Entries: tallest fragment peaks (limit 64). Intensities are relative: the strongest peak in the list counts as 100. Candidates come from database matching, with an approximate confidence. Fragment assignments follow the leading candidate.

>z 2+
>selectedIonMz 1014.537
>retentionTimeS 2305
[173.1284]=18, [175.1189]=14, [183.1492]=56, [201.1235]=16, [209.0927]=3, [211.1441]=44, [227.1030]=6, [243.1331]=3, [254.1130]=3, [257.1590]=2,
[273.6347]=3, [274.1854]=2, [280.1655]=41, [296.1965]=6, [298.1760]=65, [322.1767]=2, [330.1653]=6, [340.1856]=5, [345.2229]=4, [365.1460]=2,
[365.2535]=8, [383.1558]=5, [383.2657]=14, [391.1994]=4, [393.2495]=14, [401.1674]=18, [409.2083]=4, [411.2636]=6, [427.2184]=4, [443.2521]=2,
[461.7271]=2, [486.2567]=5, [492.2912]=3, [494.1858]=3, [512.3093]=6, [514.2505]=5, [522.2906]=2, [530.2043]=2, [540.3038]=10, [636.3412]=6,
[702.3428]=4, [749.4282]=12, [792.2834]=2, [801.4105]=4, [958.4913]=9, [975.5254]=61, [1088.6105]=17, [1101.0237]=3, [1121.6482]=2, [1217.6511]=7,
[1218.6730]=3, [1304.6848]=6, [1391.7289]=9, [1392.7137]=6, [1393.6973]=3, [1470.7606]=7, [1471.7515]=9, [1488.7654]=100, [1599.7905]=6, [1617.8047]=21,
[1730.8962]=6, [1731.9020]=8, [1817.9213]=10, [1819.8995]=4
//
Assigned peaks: 175.1189 -> y1 +R | 274.1854 -> y2 +V | 345.2229 -> y3 +A | 492.2912 -> y4 +F | 636.3412 -> y6 +GS | 749.4282 -> y7 +L | 975.5254 -> y9 +PE | 1088.6105 -> y10 +I | 1217.6511 -> y11 +E | 1304.6848 -> y12 +S | 1391.7289 -> y13 +S | 1488.7654 -> y14 +P | 1617.8047 -> y15 +E | 1730.8962 -> y16 +I | 1817.9213 -> y17 +S | 211.1441 -> b2 +PL | 298.1760 -> b3 +S | 411.2636 -> b4 +I | 540.3038 -> b5 +E | 1392.7137 -> b13 | 257.1590 -> y2-NH3 | 958.4913 -> y9-NH3 | 1470.7606 -> y14-H2O | 1471.7515 -> y14-NH3 | 1599.7905 -> y15-H2O | 280.1655 -> b3-H2O | 393.2495 -> b4-H2O | 522.2906 -> b5-H2O | 183.1492 -> a2 | 383.2657 -> a4 | 512.3093 -> a5 | 173.1284 -> internal LS-CO | 201.1235 -> internal LS | 209.0927 -> internal EP-H2O | 227.1030 -> internal EP | 243.1331 -> internal IE | 322.1767 -> internal IEP-H2O | 330.1653 -> internal SIE | 340.1856 -> internal IEP | 401.1674 -> internal EPSS | 427.2184 -> internal SIEP | 443.2521 -> internal LSIE | 514.2505 -> internal PSSEI | 1731.9020 -> y16 M+1
Likeliest peptide: PLSIEPSSEIPELGSFAVR - very strong
Mods: none; Elemental formula: C91H146N22O30; Monoisotopic mass: 2027.0575 Da; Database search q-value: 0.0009; Order not shown by the fragments: P1-L2, P11-E12, G14-S15

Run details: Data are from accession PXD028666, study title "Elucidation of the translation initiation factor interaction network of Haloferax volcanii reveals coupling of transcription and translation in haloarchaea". The sample was taken from Haloferax volcanii. Conditions of this sample: material: cytoplasmic extract, nickel affinity eluate; extract: His6-tag co-affinity isolation, tryptic digest. Enzyme used for proteolysis: trypsin. The mass spectrometer used was LTQ Orbitrap Velos, with HCD as the fragmentation method.